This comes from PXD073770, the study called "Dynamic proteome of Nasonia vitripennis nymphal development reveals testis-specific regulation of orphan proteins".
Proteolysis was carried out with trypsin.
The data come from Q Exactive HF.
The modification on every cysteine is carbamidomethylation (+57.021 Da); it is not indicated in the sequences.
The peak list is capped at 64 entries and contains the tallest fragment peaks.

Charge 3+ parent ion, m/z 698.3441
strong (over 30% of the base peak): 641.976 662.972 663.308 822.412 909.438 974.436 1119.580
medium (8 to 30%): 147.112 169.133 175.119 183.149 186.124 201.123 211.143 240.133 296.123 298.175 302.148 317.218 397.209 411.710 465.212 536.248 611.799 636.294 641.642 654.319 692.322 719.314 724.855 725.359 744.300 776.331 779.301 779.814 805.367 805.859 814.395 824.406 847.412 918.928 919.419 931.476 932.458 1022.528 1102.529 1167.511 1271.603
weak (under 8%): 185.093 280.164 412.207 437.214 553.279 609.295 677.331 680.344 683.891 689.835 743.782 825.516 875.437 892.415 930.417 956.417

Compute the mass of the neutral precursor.
The expression (m/z − 1.00728) × 3 evaluates to 2092.010 Da.

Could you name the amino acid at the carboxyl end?
Arginine (R).

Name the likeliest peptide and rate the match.
NVRDSM(ox)GPTPLSPATYTNR (very high)

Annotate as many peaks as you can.
y1 175.119, y4 553.279, y5 654.319, y6 725.359, y7 822.412, y7++ 411.710, y8 909.438, y9 1022.528, y10 1119.580, b6 719.314, b7 776.331, b9 974.436, b10++ 536.248, b12 1271.603, y8-NH3 892.415, b9-H2O 956.417, a2 186.124, internal PL-CO 183.149, internal SP 185.093, internal LS 201.123, internal PL 211.143, internal PLS-H2O 280.164, internal PLS 298.175

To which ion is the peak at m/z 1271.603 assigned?
The peak at m/z 1271.603 belongs to b12, i.e. the first 12 residues (NVRDSMGPTPLS), charge 1+.

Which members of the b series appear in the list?
b6, b7, b9, b10 and b12.